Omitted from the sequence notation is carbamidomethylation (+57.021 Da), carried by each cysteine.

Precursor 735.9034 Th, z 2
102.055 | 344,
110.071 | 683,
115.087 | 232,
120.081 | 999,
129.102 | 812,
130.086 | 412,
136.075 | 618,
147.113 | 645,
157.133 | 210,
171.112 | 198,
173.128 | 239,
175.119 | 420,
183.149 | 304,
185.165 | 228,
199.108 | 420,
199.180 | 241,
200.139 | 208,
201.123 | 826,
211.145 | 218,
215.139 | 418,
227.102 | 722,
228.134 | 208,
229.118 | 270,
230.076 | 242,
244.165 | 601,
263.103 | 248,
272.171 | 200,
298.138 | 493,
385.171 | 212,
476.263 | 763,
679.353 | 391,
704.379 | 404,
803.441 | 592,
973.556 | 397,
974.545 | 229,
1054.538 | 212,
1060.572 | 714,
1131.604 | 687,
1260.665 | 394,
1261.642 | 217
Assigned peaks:
m/z 120.081: immonium F
m/z 476.263: y4
m/z 1060.572: y10
m/z 1131.604: y11
m/z 803.441: y7
m/z 298.138: internal PEA
m/z 175.119: y1
m/z 704.379: y6
m/z 973.556: y9
m/z 1260.665: y12
m/z 679.353: y13++
m/z 102.055: immonium E
m/z 183.149: a2
m/z 211.145: b2
m/z 385.171: internal PEAS
m/z 272.171: y2
Potential peptides:
1) IPEASGIVIDGFPR 99%
Chemical formula: C67H107N17O20 | Calculated mass: 1469.7878 Da | Precursor error: +3.0 ppm | Intensity explained: 45% | Cleavages seen: 10 of 13 | Protein: Adenylate kinase isoenzyme 5 (ak5, A5PMF1) | Taxon: Danio rerio | Precursor neutral mass: 1469.792 Da

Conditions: Sample origin: Danio rerio. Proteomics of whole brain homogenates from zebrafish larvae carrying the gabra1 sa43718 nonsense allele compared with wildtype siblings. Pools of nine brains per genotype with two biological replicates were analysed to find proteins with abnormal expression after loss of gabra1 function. The sample: material: whole brain homogenate. Digestion: trypsin. Instrument: Q Exactive.